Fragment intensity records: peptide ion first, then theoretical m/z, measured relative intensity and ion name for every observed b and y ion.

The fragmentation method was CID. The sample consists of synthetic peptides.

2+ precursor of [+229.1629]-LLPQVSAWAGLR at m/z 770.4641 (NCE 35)
343.254	38	b1
416.262	3	y4
456.338	40	b2
542.799	2	y10²⁺
599.341	1	y11²⁺
602.341	2	y5
673.378	3	y6
681.450	5	b4
760.410	8	y7
780.518	3	b5
859.478	5	y8
867.550	3	b6
938.587	6	b7
987.537	3	y9
1084.590	100	y10
1124.667	3	b8
1195.704	3	b9
1197.674	22	y11
1252.725	2	b10
1365.809	3	b11

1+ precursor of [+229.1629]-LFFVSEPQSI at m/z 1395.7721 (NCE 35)
444.245	1	y4
490.323	7	b2
637.391	19	b3
736.460	26	b4
823.492	19	b5
906.457	4	y8
952.534	100	b6
1049.587	2	b7
1177.646	10	b8
1264.677	16	b9

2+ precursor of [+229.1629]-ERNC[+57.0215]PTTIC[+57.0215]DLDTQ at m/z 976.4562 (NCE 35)
544.771	2	b7²⁺
601.313	3	b8²⁺
629.357	1	b3
681.329	3	b9²⁺
738.842	62	b10²⁺
751.293	1	y6
789.388	2	b4
795.384	8	b11²⁺
852.898	100	b12²⁺
903.422	13	b13²⁺
987.488	1	b6
1088.536	2	b7
1163.525	2	y10
1201.620	8	b8
1476.677	2	b10
1593.700	1	y13
1704.788	1	b12

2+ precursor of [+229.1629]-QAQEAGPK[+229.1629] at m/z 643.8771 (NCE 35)
358.229	35	b1
376.276	28	y1
429.266	20	b2
465.266	13	y7²⁺
473.328	43	y2
530.350	59	y3
557.324	43	b3
601.387	100	y4
686.367	48	b4
730.430	22	y5
757.404	30	b5
814.426	24	b6
858.488	22	y6
911.478	7	b7
929.525	35	y7

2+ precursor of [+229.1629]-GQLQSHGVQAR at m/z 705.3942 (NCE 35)
246.156	5	y2
287.192	27	b1
374.215	18	y3
415.250	45	b2
440.746	9	b6²⁺
469.256	64	b7²⁺
473.283	14	y4
518.790	59	b8²⁺
528.334	50	b3
530.305	73	y5
582.820	68	b9²⁺
618.338	59	b10²⁺
656.393	100	b4
667.363	82	y6
743.425	36	b5
754.395	82	y7
880.484	27	b6
882.454	36	y8
937.505	27	b7
995.538	32	y9
1036.574	55	b8
1123.597	9	y10
1164.632	14	b9
1235.669	32	b10

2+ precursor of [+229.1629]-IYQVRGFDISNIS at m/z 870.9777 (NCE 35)
343.254	6	b1
506.318	3	b2
533.293	2	y5
547.321	2	b7²⁺
604.835	78	b8²⁺
618.323	1	y11²⁺
634.376	6	b3
661.377	5	b9²⁺
699.854	2	y12²⁺
704.893	9	b10²⁺
733.445	5	b4
761.914	100	b11²⁺
795.388	2	y7
818.456	54	b12²⁺
852.410	2	y8
889.546	3	b5
1008.511	3	y9
1093.636	2	b7
1107.579	2	y10
1208.662	5	b8
1235.638	2	y11
1321.747	3	b9
1398.701	8	y12
1408.779	1	b10
1522.822	2	b11

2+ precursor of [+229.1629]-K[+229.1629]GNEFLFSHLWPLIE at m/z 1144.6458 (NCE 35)
471.281	5	y4
587.428	2	b1
647.882	8	b7²⁺
657.361	8	y5
691.398	11	b8²⁺
758.492	2	b3
759.927	60	b9²⁺
816.469	59	b10²⁺
822.925	4	y13²⁺
851.435	2	y14²⁺
887.535	42	b4
907.504	3	y7
909.509	100	b11²⁺
958.035	14	b12²⁺
994.536	3	y8
1014.577	45	b13²⁺
1034.604	5	b5
1071.119	32	b14²⁺
1147.688	3	b6
1294.756	8	b7
1381.788	8	b8
1401.757	1	y11
1518.847	10	b9
1631.931	16	b10
1644.842	1	y13
1701.864	1	y14
1818.010	10	b11

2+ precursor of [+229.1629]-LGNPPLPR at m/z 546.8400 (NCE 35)
175.119	2	y1
272.172	3	y2
343.254	6	b1
375.716	3	y7²⁺
400.276	4	b2
482.309	2	y4
514.319	100	b3
579.361	20	y5
611.371	3	b4
693.404	3	y6
750.426	18	y7
821.508	22	b6
918.561	2	b7

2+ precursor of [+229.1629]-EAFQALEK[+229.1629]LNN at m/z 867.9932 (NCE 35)
359.213	27	b1
360.188	8	y3
430.250	13	b2
577.318	19	b3
653.372	1	y9²⁺
688.890	100	y10²⁺
705.377	24	b4
717.446	18	y4
744.945	56	b9²⁺
776.414	24	b5
801.966	60	b10²⁺
846.488	33	y5
889.498	23	b6
959.572	11	y6
1018.541	21	b7
1030.609	16	y7
1158.668	7	y8
1305.736	11	y9
1375.799	10	b8
1376.774	14	y10
1488.883	4	b9

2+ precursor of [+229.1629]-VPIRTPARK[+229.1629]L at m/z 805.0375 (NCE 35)
329.239	38	b1
489.360	27	y2
539.375	12	b3
560.861	8	b8²⁺
640.922	50	y9²⁺
645.461	4	y3
695.477	19	b4
716.498	4	y4
739.490	100	b9²⁺
813.551	19	y5
914.598	23	y6
1120.715	15	b8
1280.836	12	y9

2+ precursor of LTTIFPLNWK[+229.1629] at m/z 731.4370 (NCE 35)
316.187	2	b3
376.276	11	y1
429.271	3	b4
443.771	10	y5²⁺
517.305	16	y6²⁺
562.355	11	y2
573.847	2	y7²⁺
576.339	9	b5
624.371	6	y8²⁺
673.392	2	b6
674.895	2	y9²⁺
676.398	8	y3
786.476	2	b7
789.482	3	y4
886.535	100	y5
900.519	3	b8
1033.603	34	y6
1086.598	3	b9
1146.687	2	y7